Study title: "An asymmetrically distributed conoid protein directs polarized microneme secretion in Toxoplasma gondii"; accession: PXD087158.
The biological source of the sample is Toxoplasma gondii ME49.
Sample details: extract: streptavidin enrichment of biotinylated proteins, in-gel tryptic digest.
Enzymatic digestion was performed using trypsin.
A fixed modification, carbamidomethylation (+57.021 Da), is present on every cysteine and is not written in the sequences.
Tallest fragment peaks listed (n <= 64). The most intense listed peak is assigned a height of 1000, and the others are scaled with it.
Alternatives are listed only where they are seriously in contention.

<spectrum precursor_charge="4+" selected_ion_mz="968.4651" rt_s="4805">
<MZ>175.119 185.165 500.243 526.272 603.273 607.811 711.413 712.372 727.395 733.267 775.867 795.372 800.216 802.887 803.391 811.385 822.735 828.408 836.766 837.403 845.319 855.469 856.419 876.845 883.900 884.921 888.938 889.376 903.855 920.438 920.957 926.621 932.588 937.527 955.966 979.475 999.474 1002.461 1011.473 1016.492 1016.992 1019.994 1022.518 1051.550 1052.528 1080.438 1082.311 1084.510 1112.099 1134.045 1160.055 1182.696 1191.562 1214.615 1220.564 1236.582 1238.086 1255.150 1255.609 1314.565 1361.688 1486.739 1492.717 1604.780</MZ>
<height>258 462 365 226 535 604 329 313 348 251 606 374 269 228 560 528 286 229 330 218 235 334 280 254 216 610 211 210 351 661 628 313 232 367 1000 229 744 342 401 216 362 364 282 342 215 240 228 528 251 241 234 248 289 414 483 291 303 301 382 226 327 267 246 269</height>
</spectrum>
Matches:
#1 LVLDRNPENYFQDVEQAAFAPAHM[+15.9949]VPGIEPSEDR (0.98)
Mods: oxidation on M24; Molecular formula: C170H256N46O56S; Theoretical neutral mass: 3869.8319 Da; Error: -0.2 ppm; Matched intensity: 51%; Species: Toxoplasma gondii
Matched peaks:
- 175.119: y1+
- 603.273: y5+
- 999.474: y9+
- 500.243: y9++
- 775.867: y14++
- 811.385: y15++
- 884.921: y16++
- 920.438: y17++
- 955.966: y18++
- 1019.994: y19++
- 1084.510: y20++
- 1134.045: y21++
- 1191.562: y22++
- 837.403: y23+++
- 711.413: b6+
- 1051.550: b9+
- 526.272: b9++
- 1214.615: b10+
- 607.811: b10++
- 1361.688: b11+
- 1604.780: b13+
- 802.887: b13++
- 1016.492: b17++
- 1011.473: y19-NH3++
- 1236.582: b22-NH3++
- 185.165: a2+
- 1016.992: b17++ iso1